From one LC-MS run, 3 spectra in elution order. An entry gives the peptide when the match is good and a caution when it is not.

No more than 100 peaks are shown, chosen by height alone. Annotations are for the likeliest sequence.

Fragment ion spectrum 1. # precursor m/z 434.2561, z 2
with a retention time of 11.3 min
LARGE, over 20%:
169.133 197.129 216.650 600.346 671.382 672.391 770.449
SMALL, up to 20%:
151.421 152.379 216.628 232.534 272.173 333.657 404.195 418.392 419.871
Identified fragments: 272.173: y2 +PR; 600.346: y5 +SQL; 671.382: y6 +A; 770.449: y7 +V; 197.129: b2 +PV; 169.133: a2; 672.391: y6 M+1
Match: PVASQLPR [85%]
Formula: C38H66N12O11
Share of listed intensity explained: 72%
Neutral mass: 866.498 Da
Residues the ladder does not order: S4-L6, P7-R8

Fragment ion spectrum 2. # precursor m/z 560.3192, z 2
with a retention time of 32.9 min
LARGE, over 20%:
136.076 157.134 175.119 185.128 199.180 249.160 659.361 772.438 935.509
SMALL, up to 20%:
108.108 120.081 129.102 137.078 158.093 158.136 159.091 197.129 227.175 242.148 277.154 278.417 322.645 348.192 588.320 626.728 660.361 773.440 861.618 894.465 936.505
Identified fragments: 175.119: y1 +R; 588.320: y4 +NWI; 659.361: y5 +A; 772.438: y6 +L; 935.509: y7 +Y; 185.128: b2 +AL; 348.192: b3 +Y; 158.093: y1-NH3; 157.134: a2; 249.160: internal LY-CO; 277.154: internal LY; 136.076: Y immonium; 159.091: W immonium; 137.078: Y immonium M+1; 158.136: a2 M+1; 660.361: y5 M+1; 773.440: y6 M+1; 936.505: y7 M+1
Match: ALYLANWIR [99%]
Formula: C54H82N14O12
Share of listed intensity explained: 77%
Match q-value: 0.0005
Neutral mass: 1118.624 Da
Residues the ladder does not order: A1-L2, N6-I8

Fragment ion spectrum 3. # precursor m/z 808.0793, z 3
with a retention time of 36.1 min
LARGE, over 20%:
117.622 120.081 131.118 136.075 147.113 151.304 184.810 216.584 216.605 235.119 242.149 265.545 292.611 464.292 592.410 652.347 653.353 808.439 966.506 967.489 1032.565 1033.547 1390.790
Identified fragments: 147.113: y1 +K; 464.292: y4 +FGI; 652.347: y6 +GM; 966.506: y9 +SNL; 242.149: b2 +LQ; 120.081: F immonium; 653.353: y6 M+1
Match: LQPHEFQGGTFTISNLGMFGIK [60%]
Neutral mass: 2421.216 Da

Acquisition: Proteolytic enzyme: trypsin. Instrument: Q Exactive HF, HCD.